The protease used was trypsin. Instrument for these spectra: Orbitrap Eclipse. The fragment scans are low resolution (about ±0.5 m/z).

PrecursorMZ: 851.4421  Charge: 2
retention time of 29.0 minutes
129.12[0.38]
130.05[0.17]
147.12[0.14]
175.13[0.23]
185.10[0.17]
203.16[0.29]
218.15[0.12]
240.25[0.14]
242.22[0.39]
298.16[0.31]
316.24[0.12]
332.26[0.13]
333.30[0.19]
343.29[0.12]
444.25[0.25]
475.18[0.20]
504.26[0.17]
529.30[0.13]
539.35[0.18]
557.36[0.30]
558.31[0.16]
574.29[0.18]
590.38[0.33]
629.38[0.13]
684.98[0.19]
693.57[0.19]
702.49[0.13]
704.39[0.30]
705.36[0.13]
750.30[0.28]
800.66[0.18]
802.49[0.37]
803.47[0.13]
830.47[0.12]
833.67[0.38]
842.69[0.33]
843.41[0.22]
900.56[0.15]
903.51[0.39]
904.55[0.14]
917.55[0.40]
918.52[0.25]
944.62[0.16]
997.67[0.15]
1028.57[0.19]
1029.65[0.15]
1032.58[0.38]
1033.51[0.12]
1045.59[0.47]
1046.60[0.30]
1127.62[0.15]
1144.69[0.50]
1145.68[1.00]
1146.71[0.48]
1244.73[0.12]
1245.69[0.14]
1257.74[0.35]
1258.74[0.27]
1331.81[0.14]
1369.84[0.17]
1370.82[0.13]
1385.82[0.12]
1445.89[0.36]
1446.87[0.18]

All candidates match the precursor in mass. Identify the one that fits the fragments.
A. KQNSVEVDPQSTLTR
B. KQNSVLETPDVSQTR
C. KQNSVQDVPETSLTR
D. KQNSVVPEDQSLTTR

B, KQNSVLETPDVSQTR.

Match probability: 0.99
Ions assigned: 175.13 is y1; 590.38 is y5; 802.49 is y7; 903.51 is y8; 1032.58 is y9; 1145.68 is y10; 1244.73 is y11; 1331.81 is y12; 1445.89 is y13; 557.36 is b5; 900.56 is b8; 997.67 is b9; 1127.62 is y10-H2O; 240.25 is b2-NH3; 539.35 is b5-H2O; 343.29 is a3; 529.30 is a5; 842.69 is parent-H2O++; 803.47 is y7 iso1; 904.55 is y8 iso1; 1033.51 is y9 iso1; 1146.71 is y10 iso1; 1446.87 is y13 iso1